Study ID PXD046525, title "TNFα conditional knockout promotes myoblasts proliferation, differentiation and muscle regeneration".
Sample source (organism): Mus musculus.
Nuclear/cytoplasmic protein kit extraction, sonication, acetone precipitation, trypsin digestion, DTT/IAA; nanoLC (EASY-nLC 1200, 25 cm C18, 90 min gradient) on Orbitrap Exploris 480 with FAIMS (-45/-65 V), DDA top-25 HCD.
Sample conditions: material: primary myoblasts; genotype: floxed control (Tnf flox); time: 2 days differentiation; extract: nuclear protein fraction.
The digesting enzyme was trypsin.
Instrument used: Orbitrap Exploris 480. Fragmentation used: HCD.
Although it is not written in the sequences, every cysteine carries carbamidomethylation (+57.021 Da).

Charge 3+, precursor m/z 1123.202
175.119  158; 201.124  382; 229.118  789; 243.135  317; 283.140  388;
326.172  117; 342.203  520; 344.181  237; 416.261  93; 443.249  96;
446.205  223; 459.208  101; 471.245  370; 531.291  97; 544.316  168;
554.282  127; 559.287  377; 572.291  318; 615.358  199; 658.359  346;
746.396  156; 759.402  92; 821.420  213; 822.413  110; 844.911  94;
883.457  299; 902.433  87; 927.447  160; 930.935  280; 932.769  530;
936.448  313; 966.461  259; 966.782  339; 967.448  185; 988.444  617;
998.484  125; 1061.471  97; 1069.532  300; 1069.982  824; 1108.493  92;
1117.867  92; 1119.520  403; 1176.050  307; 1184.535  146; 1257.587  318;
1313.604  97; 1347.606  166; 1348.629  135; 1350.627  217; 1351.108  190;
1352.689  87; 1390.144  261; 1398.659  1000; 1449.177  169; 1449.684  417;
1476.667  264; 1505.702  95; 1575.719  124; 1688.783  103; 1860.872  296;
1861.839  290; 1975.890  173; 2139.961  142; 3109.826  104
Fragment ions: 175.119 is y1 | 201.124 is a2 | 229.118 is b2 | 243.135 is internal-LE | 283.140 is internal-PGQ | 326.172 is internal-LET-H2O | 342.203 is b3 | 344.181 is internal-LET | 416.261 is y3 | 443.249 is a4 | 446.205 is internal-PGQY | 471.245 is b4 | 544.316 is y4 | 554.282 is b5-H2O | 559.287 is internal-PGQYL | 572.291 is b5 | 615.358 is y5 | 658.359 is internal-PGQYLV | 746.396 is y6 | 844.911 is y14(2+) | 883.457 is y7 | 902.433 is y15(2+) | 930.935 is y16(2+) | 988.444 is y17(2+) | 998.484 is y8 | 1061.471 is y18-NH3(2+) | 1069.532 is y9 | 1069.982 is y18(2+) | 1119.520 is y19(2+) | 1176.050 is y20(2+) | 1184.535 is y10 | 1257.587 is y21(2+) | 1347.606 is y11 | 1390.144 is y24-NH3(2+) | 1398.659 is y24(2+) | 1449.177 is y25(2+) | 1449.684 is y25(2+) isotope | 1476.667 is y12 | 1575.719 is y13 | 1688.783 is y14 | 1860.872 is y16 | 1975.890 is y17
Putative IDs:
1. DLLETPGQYLVYN[+0.9840]GDLVEYDADHMAQLQR, probability 0.98
Modified residues: deamidation on N13
Molecular formula: C148H223N37O51S
Monoisotopic mass: 3366.5714 Da
Explained intensity: 76%
Bond coverage: 24 of 28
Protein's organism: Mus musculus
Stretches of unproven order: D1-L2, P6-Q8, L27-Q28